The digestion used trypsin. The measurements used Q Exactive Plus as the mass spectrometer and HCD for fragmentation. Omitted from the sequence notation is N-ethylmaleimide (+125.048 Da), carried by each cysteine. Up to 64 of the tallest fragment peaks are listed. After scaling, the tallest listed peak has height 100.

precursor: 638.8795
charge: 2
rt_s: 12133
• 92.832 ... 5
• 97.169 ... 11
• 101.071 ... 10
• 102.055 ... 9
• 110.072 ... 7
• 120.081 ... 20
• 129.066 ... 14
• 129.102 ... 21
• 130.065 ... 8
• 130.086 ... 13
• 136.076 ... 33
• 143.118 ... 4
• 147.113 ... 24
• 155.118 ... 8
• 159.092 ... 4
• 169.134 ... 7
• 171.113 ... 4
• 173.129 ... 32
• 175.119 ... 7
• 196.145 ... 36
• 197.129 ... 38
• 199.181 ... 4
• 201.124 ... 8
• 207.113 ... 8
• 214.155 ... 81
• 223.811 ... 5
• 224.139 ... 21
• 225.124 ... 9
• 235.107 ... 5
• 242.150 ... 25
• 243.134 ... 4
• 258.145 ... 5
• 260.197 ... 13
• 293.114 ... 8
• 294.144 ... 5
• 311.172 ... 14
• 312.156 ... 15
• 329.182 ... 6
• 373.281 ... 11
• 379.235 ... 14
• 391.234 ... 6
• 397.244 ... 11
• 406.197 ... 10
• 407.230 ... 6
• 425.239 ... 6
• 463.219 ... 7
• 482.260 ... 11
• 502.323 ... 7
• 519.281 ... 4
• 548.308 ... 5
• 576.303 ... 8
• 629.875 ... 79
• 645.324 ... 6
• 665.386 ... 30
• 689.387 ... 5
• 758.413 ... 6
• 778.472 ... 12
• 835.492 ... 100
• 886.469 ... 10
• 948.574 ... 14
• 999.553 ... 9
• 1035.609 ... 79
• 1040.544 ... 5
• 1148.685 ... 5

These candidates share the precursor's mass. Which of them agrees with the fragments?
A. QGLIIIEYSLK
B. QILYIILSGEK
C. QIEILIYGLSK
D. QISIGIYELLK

Which one? D, QISIGIYELLK. Per candidate, the matched b and y ions number 3 for A, 4 for B, 5 for C and 12 for D.

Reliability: 0.99
Interpreted peaks: {"y1": 147.11, "y2": 260.20, "y3": 373.28, "y4": 502.32, "y5": 665.39, "y6": 778.47, "y7": 835.49, "y8": 948.57, "y9": 1035.61, "y10": 1148.69, "b2": 242.15, "b3": 329.18, "y1-H2O": 129.10, "y1-NH3": 130.09, "b2-H2O": 224.14, "b2-NH3": 225.12, "b3-H2O": 311.17, "b3-NH3": 312.16, "b4-NH3": 425.24, "b5-NH3": 482.26, "b7-NH3": 758.41, "b8-H2O": 886.47, "b9-H2O": 999.55, "a1": 101.07, "a2": 214.16, "precursor-H2O++": 629.88, "internal-IG-CO": 143.12, "internal-IG": 171.11, "internal-IS-CO": 173.13, "internal-IS": 201.12, "internal-EL": 243.13, "internal-SIG": 258.15, "internal-YE": 293.11, "internal-IYE": 406.20, "internal-GIYE": 463.22, "internal-IYEL": 519.28, "E immonium": 102.06, "Y immonium": 136.08}